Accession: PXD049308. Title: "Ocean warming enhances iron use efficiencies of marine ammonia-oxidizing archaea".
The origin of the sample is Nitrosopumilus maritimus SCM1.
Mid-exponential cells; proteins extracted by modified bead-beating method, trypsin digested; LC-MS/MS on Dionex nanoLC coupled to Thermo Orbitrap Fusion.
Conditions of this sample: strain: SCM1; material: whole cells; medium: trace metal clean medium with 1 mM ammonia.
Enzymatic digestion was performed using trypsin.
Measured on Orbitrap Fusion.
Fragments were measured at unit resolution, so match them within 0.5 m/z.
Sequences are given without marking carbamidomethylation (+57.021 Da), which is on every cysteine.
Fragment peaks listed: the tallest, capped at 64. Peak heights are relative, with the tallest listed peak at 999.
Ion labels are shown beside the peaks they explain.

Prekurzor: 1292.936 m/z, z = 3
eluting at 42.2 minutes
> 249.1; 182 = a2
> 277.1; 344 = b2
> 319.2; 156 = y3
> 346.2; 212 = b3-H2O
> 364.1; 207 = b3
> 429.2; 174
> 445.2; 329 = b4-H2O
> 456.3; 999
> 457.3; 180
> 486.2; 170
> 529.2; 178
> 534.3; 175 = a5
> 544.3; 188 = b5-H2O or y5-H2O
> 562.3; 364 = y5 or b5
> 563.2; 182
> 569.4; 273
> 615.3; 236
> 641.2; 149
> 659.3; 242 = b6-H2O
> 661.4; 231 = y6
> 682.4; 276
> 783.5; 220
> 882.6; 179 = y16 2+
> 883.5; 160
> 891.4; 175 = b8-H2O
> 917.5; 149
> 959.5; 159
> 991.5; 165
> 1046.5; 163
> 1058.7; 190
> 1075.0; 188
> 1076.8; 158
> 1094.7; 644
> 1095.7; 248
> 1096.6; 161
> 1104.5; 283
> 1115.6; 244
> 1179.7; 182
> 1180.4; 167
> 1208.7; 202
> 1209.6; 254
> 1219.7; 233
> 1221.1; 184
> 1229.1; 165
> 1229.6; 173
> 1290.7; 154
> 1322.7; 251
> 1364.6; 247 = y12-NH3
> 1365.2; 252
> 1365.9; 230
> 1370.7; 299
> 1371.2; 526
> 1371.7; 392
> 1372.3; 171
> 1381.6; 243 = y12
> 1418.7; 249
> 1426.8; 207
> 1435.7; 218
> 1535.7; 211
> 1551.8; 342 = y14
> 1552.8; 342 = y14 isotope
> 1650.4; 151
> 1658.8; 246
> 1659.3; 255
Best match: FESVVDMTVEPSSPHIDDGALVGIENENYAVNEDGK
Probability correct: 90%
Also possible: n/a
Modified residues: none; Molecular formula: C166H254N42O63S; Matched intensity: 27%; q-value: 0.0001; Organism: Nitrosopumilus maritimus; Precursor neutral mass: 3875.786 Da